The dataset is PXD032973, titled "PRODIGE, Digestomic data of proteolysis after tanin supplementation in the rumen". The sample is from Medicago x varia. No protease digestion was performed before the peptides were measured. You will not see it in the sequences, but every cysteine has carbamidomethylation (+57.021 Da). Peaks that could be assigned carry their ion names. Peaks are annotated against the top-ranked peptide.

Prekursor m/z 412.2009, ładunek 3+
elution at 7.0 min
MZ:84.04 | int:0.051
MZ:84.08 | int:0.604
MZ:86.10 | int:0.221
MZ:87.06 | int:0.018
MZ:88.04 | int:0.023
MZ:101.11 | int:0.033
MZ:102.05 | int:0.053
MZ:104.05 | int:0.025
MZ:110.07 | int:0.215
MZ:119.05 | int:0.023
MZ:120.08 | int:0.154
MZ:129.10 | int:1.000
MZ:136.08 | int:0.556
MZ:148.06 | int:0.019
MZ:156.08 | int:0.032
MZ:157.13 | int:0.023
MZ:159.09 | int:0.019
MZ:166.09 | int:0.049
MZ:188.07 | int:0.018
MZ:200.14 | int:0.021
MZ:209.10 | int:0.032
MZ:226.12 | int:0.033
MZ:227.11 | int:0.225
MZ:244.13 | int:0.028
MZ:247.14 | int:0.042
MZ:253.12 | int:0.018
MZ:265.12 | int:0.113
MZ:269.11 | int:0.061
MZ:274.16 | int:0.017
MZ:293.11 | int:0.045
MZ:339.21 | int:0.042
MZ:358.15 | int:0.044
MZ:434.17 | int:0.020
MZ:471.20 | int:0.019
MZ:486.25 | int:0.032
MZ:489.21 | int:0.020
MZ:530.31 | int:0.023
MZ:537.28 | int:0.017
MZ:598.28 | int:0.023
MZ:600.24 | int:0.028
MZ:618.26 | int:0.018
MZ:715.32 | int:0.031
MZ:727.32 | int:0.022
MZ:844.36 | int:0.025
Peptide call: not identified